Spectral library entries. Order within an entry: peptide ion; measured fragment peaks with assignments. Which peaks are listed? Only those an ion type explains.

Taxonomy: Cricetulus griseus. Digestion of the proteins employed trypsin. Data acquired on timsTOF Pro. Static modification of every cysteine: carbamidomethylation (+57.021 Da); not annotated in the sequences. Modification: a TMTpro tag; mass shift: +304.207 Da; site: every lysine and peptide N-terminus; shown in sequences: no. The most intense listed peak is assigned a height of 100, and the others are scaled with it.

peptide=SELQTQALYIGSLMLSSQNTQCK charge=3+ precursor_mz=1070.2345
101.072 6 Q immonium
136.076 32 Y immonium
230.114 3 int. QT
451.320 5 y_1
611.349 16 y_2
628.818 4 y_8++
676.845 3 y_9-NH3++
685.355 5 y_9++
739.406 10 y_3
762.432 15 b_4
807.410 4 y_11++
840.454 9 y_4
863.486 7 b_5
937.477 5 y_5-NH3
954.503 14 y_5
973.520 6 b_6-H2O
991.530 16 b_6
1062.576 100 b_7
1082.553 7 y_6
1169.589 11 y_7
1175.665 51 b_8
1239.604 8 y_8-NH3
1256.621 8 y_8
1338.736 86 b_9
1451.786 64 b_10
1500.724 3 y_10
1508.826 25 b_11
1567.862 4 a_12
1577.840 24 b_12-H2O
1595.854 20 b_12
1690.930 31 b_13-H2O
ID confidence: almost certain